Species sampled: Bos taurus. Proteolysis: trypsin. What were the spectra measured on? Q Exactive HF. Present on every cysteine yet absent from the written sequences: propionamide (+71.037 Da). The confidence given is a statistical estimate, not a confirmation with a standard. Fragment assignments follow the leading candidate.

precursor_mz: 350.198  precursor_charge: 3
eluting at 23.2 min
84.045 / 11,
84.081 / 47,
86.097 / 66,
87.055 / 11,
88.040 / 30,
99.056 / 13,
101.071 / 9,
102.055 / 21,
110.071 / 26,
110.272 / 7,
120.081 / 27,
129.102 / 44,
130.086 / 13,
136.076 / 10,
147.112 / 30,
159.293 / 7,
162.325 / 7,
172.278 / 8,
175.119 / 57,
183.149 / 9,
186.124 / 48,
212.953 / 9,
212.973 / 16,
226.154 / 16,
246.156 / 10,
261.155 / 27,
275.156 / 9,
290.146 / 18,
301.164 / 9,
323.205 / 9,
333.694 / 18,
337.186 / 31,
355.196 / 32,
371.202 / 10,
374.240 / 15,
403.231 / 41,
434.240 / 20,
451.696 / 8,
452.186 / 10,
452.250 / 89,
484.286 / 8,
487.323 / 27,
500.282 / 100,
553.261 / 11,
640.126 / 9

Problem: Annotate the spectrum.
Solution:
y1: 175.119
y2: 290.146
y3: 403.231
y4: 500.282
b2: 226.154
b3: 355.196
b4: 452.250
b5++: 275.156
b3-H2O: 337.186
b4-H2O: 434.240
E-H2O immonium: 84.045
K-NH3 immonium: 84.081
L/I immonium: 86.097
D immonium: 88.040
E immonium: 102.055

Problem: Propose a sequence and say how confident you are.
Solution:
- KPEPPPLDR - confident, 99%

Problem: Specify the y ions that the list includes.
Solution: y1, y2, y3 and y4.